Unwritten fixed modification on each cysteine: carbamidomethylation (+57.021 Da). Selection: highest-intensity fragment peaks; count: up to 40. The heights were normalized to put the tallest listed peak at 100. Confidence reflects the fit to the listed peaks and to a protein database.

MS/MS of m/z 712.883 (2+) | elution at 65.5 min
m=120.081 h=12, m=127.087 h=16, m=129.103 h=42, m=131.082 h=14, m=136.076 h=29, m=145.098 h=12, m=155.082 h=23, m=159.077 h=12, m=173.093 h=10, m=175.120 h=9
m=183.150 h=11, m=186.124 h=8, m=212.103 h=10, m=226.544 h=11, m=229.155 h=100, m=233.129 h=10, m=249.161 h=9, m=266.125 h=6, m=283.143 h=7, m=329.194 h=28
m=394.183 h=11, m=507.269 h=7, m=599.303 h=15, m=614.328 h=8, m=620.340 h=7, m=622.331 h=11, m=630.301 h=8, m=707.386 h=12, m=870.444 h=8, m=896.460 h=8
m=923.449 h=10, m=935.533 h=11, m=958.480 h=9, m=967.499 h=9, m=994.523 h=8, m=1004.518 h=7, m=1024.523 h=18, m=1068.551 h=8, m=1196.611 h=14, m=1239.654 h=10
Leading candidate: ATGPYSLIHQQPL (0.75)
Observed mass: 1423.751 Da
Annotated peaks: 136.076: imm. Y, 145.098: a2, 155.082: b2-H2O, 173.093: b2, 212.103: b3-H2O, 229.155: y2, 394.183: int HQQ, 507.269: int IHQQ, 622.331: y5, 935.533: y8, 1068.551: b10, 1196.611: b11

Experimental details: The material is from Fervidobacterium pennivorans DSM 9078. Recorded for this sample: strain: DSM 9078; genome: CP003260. Proteins were subjected to digestion with trypsin. MS instrument: Orbitrap Exploris 480.